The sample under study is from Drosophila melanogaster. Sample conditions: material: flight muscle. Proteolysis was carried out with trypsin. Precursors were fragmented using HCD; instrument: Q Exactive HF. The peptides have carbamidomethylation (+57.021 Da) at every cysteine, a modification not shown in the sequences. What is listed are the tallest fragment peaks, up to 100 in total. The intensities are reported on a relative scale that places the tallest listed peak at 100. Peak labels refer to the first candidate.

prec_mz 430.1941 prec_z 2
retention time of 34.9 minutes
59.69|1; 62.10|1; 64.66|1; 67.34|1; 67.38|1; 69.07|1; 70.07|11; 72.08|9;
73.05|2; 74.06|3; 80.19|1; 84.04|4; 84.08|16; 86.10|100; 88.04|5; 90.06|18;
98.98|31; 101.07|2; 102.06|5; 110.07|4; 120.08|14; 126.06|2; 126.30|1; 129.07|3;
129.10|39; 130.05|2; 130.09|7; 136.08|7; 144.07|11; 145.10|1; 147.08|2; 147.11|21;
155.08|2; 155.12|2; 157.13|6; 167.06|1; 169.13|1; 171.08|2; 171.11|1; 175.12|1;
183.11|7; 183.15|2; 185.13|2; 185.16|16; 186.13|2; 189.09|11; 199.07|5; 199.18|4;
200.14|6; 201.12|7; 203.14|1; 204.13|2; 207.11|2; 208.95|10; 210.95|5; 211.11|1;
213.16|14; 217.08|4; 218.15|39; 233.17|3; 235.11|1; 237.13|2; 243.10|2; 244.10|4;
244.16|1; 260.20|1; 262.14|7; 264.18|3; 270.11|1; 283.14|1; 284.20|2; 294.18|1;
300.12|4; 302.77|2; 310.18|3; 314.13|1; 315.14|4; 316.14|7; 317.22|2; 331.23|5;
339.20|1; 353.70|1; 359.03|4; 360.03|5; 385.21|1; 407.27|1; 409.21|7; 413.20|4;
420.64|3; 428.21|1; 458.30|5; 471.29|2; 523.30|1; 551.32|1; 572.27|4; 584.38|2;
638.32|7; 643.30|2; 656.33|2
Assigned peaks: 74.06 is imm(T), 84.08 is imm(K-NH3), 88.04 is a1, 120.08 is imm(F), 129.10 is y1-H2O, 130.09 is y1-NH3, 136.08 is imm(Y), 147.11 is y1, 189.09 is a2, 199.07 is b2-H2O, 217.08 is b2, 262.14 is y2, 270.11 is b3-H2O, 409.21 is y3, 572.27 is y4, 643.30 is y5
Peptide: DTAYFDK
How sure: 0.98
Chemical formula: C39H54N8O14
Calculated monoisotopic mass: 858.3759 Da
Error: -2.7 ppm
Cleavages seen: 5 of 6
Source protein: Bent, isoform F (bt, D1YSG0)
Residues: 7751-7757
Measured neutral mass: 858.374 Da